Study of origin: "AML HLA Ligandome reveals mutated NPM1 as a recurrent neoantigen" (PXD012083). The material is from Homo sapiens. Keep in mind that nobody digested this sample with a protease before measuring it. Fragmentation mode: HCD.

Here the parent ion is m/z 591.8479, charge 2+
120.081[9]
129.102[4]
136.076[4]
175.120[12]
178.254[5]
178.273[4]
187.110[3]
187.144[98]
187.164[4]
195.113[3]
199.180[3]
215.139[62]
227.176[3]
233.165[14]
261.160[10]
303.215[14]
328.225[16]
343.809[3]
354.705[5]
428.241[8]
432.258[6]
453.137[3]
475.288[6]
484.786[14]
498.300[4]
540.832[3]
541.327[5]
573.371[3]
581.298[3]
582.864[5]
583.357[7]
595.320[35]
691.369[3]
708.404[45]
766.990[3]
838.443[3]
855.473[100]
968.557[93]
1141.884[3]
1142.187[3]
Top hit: TIIFIYEKR (confident, 99%)
Modified residues: none
Elemental formula: C57H91N13O14
Mass error: +0.3 ppm
Bonds covered: 8 of 8
From protein: Basigin (BSG, P35613)
Organism: Homo sapiens
Precursor neutral mass: 1181.681 Da
Stretches of unproven order: none
Assigned peaks: 120.081 F immonium | 136.076 Y immonium | 175.120 y1 | 187.144 a2 | 199.180 int(II-CO) | 215.139 b2 | 227.176 int(II) | 233.165 int(IF-CO) | 261.160 int(IF) | 303.215 y2 | 328.225 b3 | 354.705 y5++ | 428.241 y6++ | 432.258 y3 | 475.288 b4 | 484.786 y7++ | 541.327 y8++ | 595.320 y4 | 691.369 y5-NH3 | 708.404 y5 | 838.443 y6-NH3 | 855.473 y6 | 968.557 y7